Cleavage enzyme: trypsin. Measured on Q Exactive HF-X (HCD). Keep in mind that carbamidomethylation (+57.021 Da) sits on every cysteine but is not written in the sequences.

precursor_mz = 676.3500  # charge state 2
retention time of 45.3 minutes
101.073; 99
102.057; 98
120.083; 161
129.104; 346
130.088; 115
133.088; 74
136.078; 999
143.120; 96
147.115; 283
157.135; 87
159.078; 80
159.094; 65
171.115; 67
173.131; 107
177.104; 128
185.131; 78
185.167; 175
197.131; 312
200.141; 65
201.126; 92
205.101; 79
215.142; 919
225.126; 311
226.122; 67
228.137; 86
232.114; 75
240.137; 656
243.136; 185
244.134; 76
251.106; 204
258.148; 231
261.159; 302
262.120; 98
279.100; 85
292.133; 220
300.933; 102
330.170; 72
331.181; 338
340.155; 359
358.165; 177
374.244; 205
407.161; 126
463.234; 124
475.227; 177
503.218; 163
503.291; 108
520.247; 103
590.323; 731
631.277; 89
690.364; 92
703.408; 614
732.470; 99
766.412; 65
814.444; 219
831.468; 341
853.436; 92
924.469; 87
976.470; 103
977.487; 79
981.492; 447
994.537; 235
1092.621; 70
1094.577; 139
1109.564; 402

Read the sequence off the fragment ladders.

For the precursor at m/z 676.3500 in charge state 2+, the neutral mass is 1350.685 Da.

y ions, from the C-terminus, starting at water plus a proton (19.018):
y1 147.115: +128.097 = K
y2 261.159: +114.044 = N
y3 374.244: +113.085 = L/I
y4 503.291: +129.047 = E
y5 590.323: +87.032 = S
y6 703.408: +113.085 = L/I
y7 831.468: +128.060 = Q
y8 994.537: +163.069 = Y
y9 1109.564: +115.027 = D
Step from the last y ion to MH+: 242.13 = a gap that fits E + L/I, or K + N (order open)

For the b series, read from the N-terminus and start from a proton (1.007):
b2 243.136: +242.129 = a gap that fits E + L/I, or K + N (order open)
b3 358.165: +115.029 = D

That gives {242.129}DYQLSELNK; these steps do not settle the rest. L = Leu or Ile.

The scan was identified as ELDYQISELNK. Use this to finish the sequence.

242.129 Da is EL, whose residues add up to 242.127.
Total: 1350.667 Da calculated, 1350.685 Da from the precursor.

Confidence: confident
Ion assignments:
147.12  y1
261.16  y2
374.24  y3
503.29  y4
590.32  y5
703.41  y6
831.47  y7
994.54  y8
1109.56  y9
243.14  b2
358.17  b3
129.10  y1-18
130.09  y1-17
244.13  y2-17
814.44  y7-17
225.13  b2-18
340.16  b3-18
503.22  b4-18
631.28  b5-18
102.06  a1
215.14  a2
330.17  a3
173.13  internal IS-28
200.14  internal LN-28
201.13  internal IS
228.14  internal LN
251.11  internal DY-28
279.10  internal DY
292.13  internal YQ
407.16  internal DYQ
520.25  internal LDYQ
101.07  imm Q
136.08  imm Y